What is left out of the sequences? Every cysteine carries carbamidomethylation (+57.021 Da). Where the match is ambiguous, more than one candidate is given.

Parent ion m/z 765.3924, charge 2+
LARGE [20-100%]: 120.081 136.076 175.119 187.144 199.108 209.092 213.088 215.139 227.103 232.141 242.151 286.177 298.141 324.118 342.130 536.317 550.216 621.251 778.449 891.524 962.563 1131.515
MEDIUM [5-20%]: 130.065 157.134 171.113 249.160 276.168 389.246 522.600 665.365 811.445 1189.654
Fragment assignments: y1 +R = 175.119, y2 +T = 276.168, y3 +L = 389.246, y4 +F = 536.317, y5 +E = 665.365, y6 +L = 778.449, y7 +L = 891.524, y8 +A = 962.563, b2 +EP = 227.103, b3 +D = 342.130, b2-18 = 209.092, b3-18 = 324.118, b5-18 = 550.216, b6-18 = 621.251, a2 = 199.108, internal LT-28 = 187.144, internal PD = 213.088, internal LT = 215.139, internal PEA = 298.141, immonium F = 120.081
Matches:
1) EPDPEALLEFLTR	90%
Modified residues: none
Formula: C69H108N16O23
Calculated mass: 1528.7773 Da
Matched intensity: 75%
Bonds covered: 10 of 12
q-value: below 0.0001
Source protein: DNA polymerase I (polA, A1B356)
Species: Paracoccus denitrificans
Measured neutral mass: 1528.770 Da

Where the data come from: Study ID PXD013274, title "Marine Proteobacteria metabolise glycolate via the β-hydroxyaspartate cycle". Organism(s): Paracoccus denitrificans PD1222. Sample conditions: strain: PD1222; material: cells; time: mid-exponential phase; extract: SDS lysate, tryptic peptides (SP3). The proteins had been digested by trypsin. Data were collected on Q Exactive.